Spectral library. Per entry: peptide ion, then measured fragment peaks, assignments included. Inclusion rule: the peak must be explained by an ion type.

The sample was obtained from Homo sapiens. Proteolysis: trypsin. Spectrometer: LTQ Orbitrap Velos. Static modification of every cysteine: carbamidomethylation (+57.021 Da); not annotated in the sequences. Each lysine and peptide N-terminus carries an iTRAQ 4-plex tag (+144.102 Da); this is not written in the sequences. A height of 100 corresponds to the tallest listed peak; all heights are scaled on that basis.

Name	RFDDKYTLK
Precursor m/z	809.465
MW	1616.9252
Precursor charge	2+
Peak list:
145.108, 31 = whole tag
291.216, 95 = y1
301.214, 8 = b1
404.300, 34 = y2
420.286, 7 = a2
470.808, 10 = y5^2
475.770, 10 = b5^2
505.349, 27 = y3
546.282, 22 = b3-17
557.304, 7 = b6^2
563.308, 74 = b3
598.820, 20 = b7-18^2
661.308, 25 = b4-17
668.412, 17 = y4
678.335, 100 = b4
800.962, 7 = precursor-17^2
940.611, 16 = y5
$$$$
Estimated probability: 99%

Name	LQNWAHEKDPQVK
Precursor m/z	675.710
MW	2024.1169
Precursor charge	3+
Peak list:
110.070, 9 = imm H
145.107, 15 = whole tag
230.197, 5 = a1
258.192, 8 = b1
291.214, 32 = y1
386.250, 5 = b2
388.230, 6 = int KD
500.291, 11 = b3
501.809, 7 = y6^2
517.268, 6 = int EKD
566.332, 8 = y7^2
615.392, 100 = y4
634.861, 12 = y8^2
648.356, 6 = b8^2
654.330, 10 = int HEKD
658.375, 7 = a4
670.036, 8 = precursor-17^3
670.376, 13 = y9^2
686.373, 10 = b4
697.356, 6 = b9-17^2
705.868, 49 = b9^2
757.409, 11 = b5
820.440, 5 = y11^2
875.957, 6 = y12-17^2
$$$$
Estimated probability: 99%

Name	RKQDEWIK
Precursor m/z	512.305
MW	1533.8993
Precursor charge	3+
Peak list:
145.107, 6 = whole tag
159.092, 6 = imm W
291.215, 41 = y1
351.237, 5 = b3^2
400.237, 21 = b4-17^2
404.299, 20 = y2
408.750, 100 = b4^2
464.759, 10 = b5-17^2
473.271, 27 = b5^2
506.301, 15 = precursor-18^3
506.632, 59 = precursor-17^3
557.799, 4 = b6-17^2
566.311, 15 = b6^2
590.379, 21 = y3
617.856, 7 = y7^2
622.854, 8 = b7^2
701.408, 15 = y4-18
719.420, 36 = y4
816.499, 5 = b4
$$$$
Estimated probability: 99%

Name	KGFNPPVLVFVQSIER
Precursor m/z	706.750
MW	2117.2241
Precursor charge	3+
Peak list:
120.081, 14 = imm F
145.107, 7 = whole tag
175.119, 13 = y1
294.181, 9 = int PPV
368.224, 43 = b4^2
407.266, 6 = int PPVL
416.750, 100 = b5^2
465.277, 6 = b6^2
504.278, 11 = y4
506.295, 5 = b7-17^2
514.811, 53 = b7^2
571.354, 24 = b8^2
615.309, 6 = y5-17
620.889, 5 = b9^2
621.394, 7 = b3
632.337, 18 = y5
692.404, 8 = y12^2
731.405, 22 = y6
735.443, 44 = b4
878.474, 34 = y7
977.540, 11 = y8
1090.625, 6 = y9
1286.744, 6 = y11
$$$$
Estimated probability: 99%

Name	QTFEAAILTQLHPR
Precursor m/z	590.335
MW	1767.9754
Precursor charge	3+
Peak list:
110.071, 64 = imm H
120.081, 48 = imm F
145.108, 33 = whole tag
175.119, 39 = y1
230.112, 8 = int TQ
255.144, 7 = y2-17
272.172, 51 = y2
273.170, 15 = b1
409.231, 27 = y3
432.753, 8 = y7^2
521.282, 9 = b3
522.315, 29 = y4
721.365, 81 = b5
751.421, 68 = y6
792.401, 100 = b6
864.509, 41 = y7
905.481, 16 = b7
$$$$
Estimated probability: 99%

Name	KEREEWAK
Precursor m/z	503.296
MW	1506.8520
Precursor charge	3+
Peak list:
145.109, 14 = whole tag
291.218, 54 = y1
351.732, 16 = b3^2
362.256, 37 = y2
407.741, 10 = b4-17^2
416.254, 14 = b4^2
472.262, 18 = b5-17^2
480.777, 48 = b5^2
481.769, 31 = y6^2
497.291, 28 = precursor-18^3
497.622, 100 = precursor-17^3
546.291, 15 = y7^2
548.338, 50 = y3
573.817, 12 = b6^2
609.337, 12 = b7^2
659.371, 10 = y4-18
677.380, 15 = y4
788.417, 10 = y5-18
806.426, 15 = y5
$$$$
Estimated probability: 90%